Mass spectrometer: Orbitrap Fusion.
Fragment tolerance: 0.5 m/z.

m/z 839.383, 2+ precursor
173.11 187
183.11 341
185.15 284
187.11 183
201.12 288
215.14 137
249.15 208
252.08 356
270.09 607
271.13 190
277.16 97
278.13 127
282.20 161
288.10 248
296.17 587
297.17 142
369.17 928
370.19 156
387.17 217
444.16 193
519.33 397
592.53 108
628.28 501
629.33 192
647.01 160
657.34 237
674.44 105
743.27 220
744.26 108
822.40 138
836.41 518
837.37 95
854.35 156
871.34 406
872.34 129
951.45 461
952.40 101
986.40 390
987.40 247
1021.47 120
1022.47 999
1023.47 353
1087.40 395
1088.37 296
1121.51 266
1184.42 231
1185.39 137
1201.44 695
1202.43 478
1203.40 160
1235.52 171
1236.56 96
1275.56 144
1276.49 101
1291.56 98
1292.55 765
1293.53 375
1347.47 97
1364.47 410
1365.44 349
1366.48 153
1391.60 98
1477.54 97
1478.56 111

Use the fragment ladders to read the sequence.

The 2+ precursor at m/z 839.383 corresponds to a neutral mass of 1676.751 Da.

We read the y series from the C-terminus, starting from water plus a proton (19.018):
y? 185.15: +166.13 = an unread stretch
y? 282.20: +97.05 = P
y? 369.17: +86.97 = S
y? 628.28: +259.11 = tentatively C(+57.02) + V, or K/Q + M, order unknown
y? 743.27: +114.99 = D
y? 871.34: +128.07 = K/Q
y? 986.40: +115.06 = D
y? 1087.40: +101.00 = T
y? 1201.44: +114.04 = N
y? 1364.47: +163.03 = Y
y? 1477.54: +113.07 = L/I
From the final y ion to the whole peptide (MH+): 200.22 = tentatively A + E, or L/I + S, or T + V, order unknown

These singly charged ions give only part of the sequence: {200.22}LYNTD(K/Q)D{259.11}SP{166.13}. Any L could be I.

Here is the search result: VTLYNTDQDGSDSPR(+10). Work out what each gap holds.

VT weighs 200.116, for the gap of 200.22.
GSD weighs 259.080, for the gap of 259.11.
R(+10) weighs 166.109, for the gap of 166.13.
Total: 1676.752 Da calculated, 1676.751 Da from the precursor.

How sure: 99%
Identified fragments:
  369.17 y3
  1201.44 y11
  296.17 b3-H2O
  628.28 y6
  1202.43 y11+i
  1364.47 y12
  871.34 y8
  1087.40 y10
  986.40 y9
  1365.44 y12+i
  183.11 b2-H2O
  1088.37 y10+i
  201.12 b2
  185.15 y1
  987.40 y9+i
  1184.42 y11-NH3
  743.27 y7
  629.33 y6+i
  173.11 a2
  282.20 y2
  370.19 y3+i
  854.35 y8-NH3
  1185.39 y11-NH3+i
  872.34 y8+i
  1478.56 y13+i
  744.26 y7+i
  1291.56 b12-H2O
  1477.54 y13
  1347.47 y12-NH3